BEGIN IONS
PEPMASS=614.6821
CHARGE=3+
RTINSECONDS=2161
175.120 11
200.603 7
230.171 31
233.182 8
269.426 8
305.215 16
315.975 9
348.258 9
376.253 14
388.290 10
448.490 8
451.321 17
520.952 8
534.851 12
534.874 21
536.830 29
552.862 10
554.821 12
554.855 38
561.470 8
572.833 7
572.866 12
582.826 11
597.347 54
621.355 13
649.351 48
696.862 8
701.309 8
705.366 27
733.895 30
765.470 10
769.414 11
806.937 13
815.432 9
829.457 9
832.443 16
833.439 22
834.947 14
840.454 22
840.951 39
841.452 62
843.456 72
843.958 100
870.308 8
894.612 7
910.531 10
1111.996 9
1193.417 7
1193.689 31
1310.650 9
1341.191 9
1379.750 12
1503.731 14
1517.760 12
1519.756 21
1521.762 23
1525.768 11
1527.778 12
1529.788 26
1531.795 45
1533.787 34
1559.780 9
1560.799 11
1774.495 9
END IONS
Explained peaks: y1 451.32, y5 910.53, y8 1193.69, y8^2 597.35, y10 1379.75, y11^2 733.90, b1 376.25, b4 649.35, b6 833.44, b6-H2O 815.43, a1 348.26, a4 621.36, cleaved tag 305.22
Putative peptide: (tmtpro)-ASGEPSVESSRK(tmtpro)
Certainty: confident
Chemical formula: C65[13C]14H134N18[15N]4O27; Theoretical neutral mass: 1841.0140 Da; Precursor mass error: +5.7 ppm; Matched intensity: 23%; Backbone bonds with an ion: 6 of 11; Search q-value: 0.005; Organism: Mus musculus; Observed mass: 1841.024 Da

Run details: Taxonomy: Mus musculus. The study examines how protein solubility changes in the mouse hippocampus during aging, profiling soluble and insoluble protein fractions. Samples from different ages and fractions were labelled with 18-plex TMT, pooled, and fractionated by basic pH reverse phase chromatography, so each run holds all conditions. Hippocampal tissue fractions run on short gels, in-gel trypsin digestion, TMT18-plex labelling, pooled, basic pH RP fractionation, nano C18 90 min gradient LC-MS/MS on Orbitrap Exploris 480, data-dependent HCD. Recorded for this sample: run type: fraction series; material: hippocampus; fraction: 34. The digestion used trypsin. MS2 spectra: HCD, acquired on Orbitrap Exploris 480.